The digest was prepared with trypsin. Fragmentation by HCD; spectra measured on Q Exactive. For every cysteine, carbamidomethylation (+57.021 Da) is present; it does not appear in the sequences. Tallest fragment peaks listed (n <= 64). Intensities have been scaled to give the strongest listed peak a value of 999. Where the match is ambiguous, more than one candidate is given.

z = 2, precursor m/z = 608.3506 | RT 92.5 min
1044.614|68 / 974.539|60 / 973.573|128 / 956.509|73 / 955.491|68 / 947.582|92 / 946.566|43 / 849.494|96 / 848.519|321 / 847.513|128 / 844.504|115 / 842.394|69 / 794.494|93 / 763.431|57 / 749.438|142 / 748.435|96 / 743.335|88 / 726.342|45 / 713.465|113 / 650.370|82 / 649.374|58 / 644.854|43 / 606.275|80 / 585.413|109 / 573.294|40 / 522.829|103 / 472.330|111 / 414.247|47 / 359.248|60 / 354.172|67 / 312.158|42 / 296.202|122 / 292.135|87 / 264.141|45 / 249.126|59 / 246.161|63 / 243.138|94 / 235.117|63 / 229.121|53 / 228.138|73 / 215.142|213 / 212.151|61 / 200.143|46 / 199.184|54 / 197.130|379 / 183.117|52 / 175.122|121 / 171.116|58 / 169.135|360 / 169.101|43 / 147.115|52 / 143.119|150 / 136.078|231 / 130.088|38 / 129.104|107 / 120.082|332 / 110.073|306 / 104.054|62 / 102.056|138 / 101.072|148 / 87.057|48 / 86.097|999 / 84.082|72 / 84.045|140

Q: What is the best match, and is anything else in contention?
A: ELEMQLLLAR (99%)

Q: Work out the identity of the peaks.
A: 86.097 (Imm-L/I), 215.142 (a(2)+), 101.072 (Imm-Q), 84.045 (Imm-E-H2O), 102.056 (a(1)+), 973.573 (y(8)+), 175.122 (y(1)+), 844.504 (y(7)+), 713.465 (y(6)+), 472.330 (y(4)+), 585.413 (y(5)+), 243.138 (b(2)+), 956.509 (y(8)-NH3+), 354.172 (b(3)-H2O+), 246.161 (y(2)+), 104.054 (Imm-M), 359.248 (y(3)+), 414.247 (y(7)-NH3++), 726.342 (b(6)-H2O+)

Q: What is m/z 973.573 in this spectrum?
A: Ion: y(8)+. m/z: 973.573. Corresponds to the last 8 residues (EMQLLLAR), charge 1+.

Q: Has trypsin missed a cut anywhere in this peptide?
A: None were missed.